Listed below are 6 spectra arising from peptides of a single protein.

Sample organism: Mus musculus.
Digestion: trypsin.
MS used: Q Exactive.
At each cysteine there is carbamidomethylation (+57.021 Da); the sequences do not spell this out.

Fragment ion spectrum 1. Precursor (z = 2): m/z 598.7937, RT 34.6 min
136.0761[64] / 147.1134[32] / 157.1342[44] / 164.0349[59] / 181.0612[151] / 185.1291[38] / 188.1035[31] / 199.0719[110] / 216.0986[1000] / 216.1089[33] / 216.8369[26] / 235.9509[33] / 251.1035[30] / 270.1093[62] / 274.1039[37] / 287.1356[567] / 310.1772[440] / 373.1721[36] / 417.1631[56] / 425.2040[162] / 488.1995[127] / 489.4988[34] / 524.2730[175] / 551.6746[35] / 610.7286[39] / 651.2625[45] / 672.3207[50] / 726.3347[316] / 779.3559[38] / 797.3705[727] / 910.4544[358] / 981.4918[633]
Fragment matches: 147.1134 = y1, 310.1772 = y2, 425.2040 = y3, 524.2730 = y4, 726.3347 = y6, 797.3705 = y7, 910.4544 = y8, 981.4918 = y9, 216.0986 = b2, 287.1356 = b3, 779.3559 = y7-18, 199.0719 = b2-17, 270.1093 = b3-17, 188.1035 = a2, 157.1342 = internal-AI-28, 185.1291 = internal-AI, 274.1039 = internal-ASD, 373.1721 = internal-ASDV, 417.1631 = internal-SDVD, 136.0761 = immonium Y
Candidate peptides:
  SQAIASDVDYK (secure, 99%)

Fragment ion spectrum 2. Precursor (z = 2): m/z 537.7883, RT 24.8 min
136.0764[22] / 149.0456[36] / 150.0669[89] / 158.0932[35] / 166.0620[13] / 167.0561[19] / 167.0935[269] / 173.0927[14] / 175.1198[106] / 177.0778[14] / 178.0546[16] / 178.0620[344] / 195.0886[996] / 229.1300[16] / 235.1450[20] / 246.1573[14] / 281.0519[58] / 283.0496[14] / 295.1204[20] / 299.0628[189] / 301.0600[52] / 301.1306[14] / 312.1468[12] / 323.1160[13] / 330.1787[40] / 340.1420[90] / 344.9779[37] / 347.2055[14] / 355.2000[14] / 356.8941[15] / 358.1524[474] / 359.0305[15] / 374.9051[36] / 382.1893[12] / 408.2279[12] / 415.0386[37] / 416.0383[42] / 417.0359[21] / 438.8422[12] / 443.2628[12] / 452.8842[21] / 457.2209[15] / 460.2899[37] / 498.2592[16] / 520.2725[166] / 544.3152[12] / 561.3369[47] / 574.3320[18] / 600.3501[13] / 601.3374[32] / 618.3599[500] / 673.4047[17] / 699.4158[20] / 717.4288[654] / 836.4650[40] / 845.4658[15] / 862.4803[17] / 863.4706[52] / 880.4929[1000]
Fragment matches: 175.1198 = y1, 246.1573 = y2, 347.2055 = y3, 460.2899 = y4, 561.3369 = y5, 618.3599 = y6, 717.4288 = y7, 880.4929 = y8, 195.0886 = b2, 358.1524 = b3, 457.2209 = b4, 158.0932 = y1-17, 229.1300 = y2-17, 330.1787 = y3-17, 443.2628 = y4-17, 544.3152 = y5-17, 600.3501 = y6-18, 601.3374 = y6-17, 699.4158 = y7-18, 862.4803 = y8-18, 863.4706 = y8-17, 177.0778 = b2-18, 340.1420 = b3-18, 167.0935 = a2, 173.0927 = internal-TA, 301.1306 = internal-HY, 136.0764 = immonium Y
Candidate peptides:
  GHYVGTLTAR (secure, 99%)

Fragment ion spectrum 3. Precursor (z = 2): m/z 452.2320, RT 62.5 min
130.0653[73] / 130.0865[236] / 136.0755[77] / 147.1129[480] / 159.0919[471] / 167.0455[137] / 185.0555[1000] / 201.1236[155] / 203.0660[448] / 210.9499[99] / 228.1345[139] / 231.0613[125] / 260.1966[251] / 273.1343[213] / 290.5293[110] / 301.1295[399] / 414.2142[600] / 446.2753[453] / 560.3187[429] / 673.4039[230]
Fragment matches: 147.1129 = y1, 260.1966 = y2, 446.2753 = y3, 560.3187 = y4, 673.4039 = y5, 231.0613 = b2, 130.0865 = y1-17, 203.0660 = a2, 228.1345 = internal-LN, 273.1343 = internal-NW-28, 301.1295 = internal-NW, 414.2142 = internal-LNW, 159.0919 = immonium W
Candidate peptides:
  DDLNWLK (secure, 99%)

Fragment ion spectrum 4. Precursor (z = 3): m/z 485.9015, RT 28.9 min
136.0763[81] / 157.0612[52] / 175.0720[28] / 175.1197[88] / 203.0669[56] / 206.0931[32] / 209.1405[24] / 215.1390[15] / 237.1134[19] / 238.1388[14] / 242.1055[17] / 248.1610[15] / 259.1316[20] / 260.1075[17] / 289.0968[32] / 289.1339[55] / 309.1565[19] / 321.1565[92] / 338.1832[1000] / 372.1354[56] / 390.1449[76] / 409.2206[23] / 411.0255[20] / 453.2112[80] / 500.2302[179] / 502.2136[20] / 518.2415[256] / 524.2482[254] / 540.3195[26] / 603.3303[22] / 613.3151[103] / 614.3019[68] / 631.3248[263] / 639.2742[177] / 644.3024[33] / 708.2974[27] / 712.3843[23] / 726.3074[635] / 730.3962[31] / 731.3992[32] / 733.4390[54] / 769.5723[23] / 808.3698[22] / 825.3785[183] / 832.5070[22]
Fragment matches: 175.1197 = y1, 338.1832 = y2, 453.2112 = y3, 524.2482 = y4, 639.2742 = y5, 726.3074 = y6, 825.3785 = y7, 289.1339 = b2, 518.2415 = b4, 631.3248 = b5, 730.3962 = b6, 409.2206 = b7^2, 321.1565 = y2-17, 708.2974 = y6-18, 500.2302 = b4-18, 613.3151 = b5-18, 614.3019 = b5-17, 712.3843 = b6-18, 603.3303 = a5, 175.0720 = internal-SD-28, 203.0669 = internal-SD, 215.1390 = internal-TL, 289.0968 = internal-CQ, 372.1354 = internal-CQT-18, 390.1449 = internal-CQT, 136.0763 = immonium Y
Candidate peptides:
  KCQTLVSDADYR (secure, 99%)

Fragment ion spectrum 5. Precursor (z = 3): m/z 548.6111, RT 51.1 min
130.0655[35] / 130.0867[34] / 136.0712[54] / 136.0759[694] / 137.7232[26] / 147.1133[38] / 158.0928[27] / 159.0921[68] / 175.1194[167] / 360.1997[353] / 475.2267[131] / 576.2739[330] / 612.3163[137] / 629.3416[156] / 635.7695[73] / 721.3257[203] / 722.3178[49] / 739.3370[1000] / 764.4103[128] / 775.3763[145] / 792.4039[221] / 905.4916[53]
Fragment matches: 175.1194 = y1, 360.1997 = y3, 475.2267 = y4, 576.2739 = y5, 739.3370 = y6, 629.3416 = b5, 792.4039 = b6, 905.4916 = b7, 158.0928 = y1-17, 721.3257 = y6-18, 722.3178 = y6-17, 612.3163 = b5-17, 775.3763 = b6-17, 764.4103 = a6, 136.0759 = immonium Y, 159.0921 = immonium W
Candidate peptides:
  KLWSNYLYTDNAR (secure, 99%)

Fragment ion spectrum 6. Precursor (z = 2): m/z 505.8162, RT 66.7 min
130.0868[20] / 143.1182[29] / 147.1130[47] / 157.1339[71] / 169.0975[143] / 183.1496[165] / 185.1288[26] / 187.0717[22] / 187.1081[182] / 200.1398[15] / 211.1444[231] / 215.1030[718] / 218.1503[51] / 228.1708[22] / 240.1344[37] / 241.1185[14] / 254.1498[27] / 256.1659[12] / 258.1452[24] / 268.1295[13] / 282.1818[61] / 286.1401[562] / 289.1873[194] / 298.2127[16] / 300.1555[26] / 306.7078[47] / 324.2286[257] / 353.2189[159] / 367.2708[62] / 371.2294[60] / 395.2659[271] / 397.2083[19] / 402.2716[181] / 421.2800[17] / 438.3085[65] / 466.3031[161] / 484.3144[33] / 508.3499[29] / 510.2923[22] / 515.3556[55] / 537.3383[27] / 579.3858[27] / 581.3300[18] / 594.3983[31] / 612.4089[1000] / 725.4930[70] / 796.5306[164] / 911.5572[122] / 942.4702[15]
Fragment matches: 147.1130 = y1, 218.1503 = y2, 289.1873 = y3, 402.2716 = y4, 515.3556 = y5, 612.4089 = y6, 306.7078 = y6^2, 725.4930 = y7, 796.5306 = y8, 911.5572 = y9, 215.1030 = b2, 286.1401 = b3, 130.0868 = y1-17, 200.1398 = y2-18, 268.1295 = b3-18, 187.1081 = a2, 258.1452 = a3, 157.1339 = internal-AI-28, 183.1496 = internal-IP-28, 185.1288 = internal-AI, 187.0717 = internal-DA, 211.1444 = internal-IP, 256.1659 = internal-LAA, 282.1818 = internal-AIP, 298.2127 = internal-LLA, 300.1555 = internal-DAI, 324.2286 = internal-IPL, 395.2659 = internal-AIPL, 397.2083 = internal-DAIP, 466.3031 = internal-PLLAA
Candidate peptides:
  VDAIPLLAAK (secure, 99%)

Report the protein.
Nebulin (Neb, A0A571BF58).